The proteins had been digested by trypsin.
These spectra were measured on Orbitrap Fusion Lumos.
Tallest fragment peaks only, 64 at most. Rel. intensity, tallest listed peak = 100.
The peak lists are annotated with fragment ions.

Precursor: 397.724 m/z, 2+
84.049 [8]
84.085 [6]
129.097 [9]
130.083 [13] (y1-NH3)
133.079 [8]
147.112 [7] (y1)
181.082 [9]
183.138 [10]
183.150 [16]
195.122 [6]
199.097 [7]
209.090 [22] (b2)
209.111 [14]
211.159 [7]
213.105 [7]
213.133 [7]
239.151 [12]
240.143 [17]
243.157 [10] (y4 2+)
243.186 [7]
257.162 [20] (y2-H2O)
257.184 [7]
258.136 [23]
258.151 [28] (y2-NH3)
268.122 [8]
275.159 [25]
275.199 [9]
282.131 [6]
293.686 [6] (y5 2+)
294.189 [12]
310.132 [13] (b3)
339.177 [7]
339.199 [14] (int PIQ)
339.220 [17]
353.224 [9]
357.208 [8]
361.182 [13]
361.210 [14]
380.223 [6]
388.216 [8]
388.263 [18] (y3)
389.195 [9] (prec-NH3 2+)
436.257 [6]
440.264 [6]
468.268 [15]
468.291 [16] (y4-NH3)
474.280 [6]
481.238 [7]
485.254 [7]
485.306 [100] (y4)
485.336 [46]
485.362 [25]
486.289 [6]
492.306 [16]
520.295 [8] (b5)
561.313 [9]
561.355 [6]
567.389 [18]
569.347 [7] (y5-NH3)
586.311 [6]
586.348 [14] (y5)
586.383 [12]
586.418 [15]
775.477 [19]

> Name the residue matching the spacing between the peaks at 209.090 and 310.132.
A gap of 101.042 fits threonine (T), residue mass 101.048.

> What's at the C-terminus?
Residue: lysine (K).

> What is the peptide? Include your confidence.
{"[Gln->pyro-Glu]-QPTPIQK": "high, 99%"}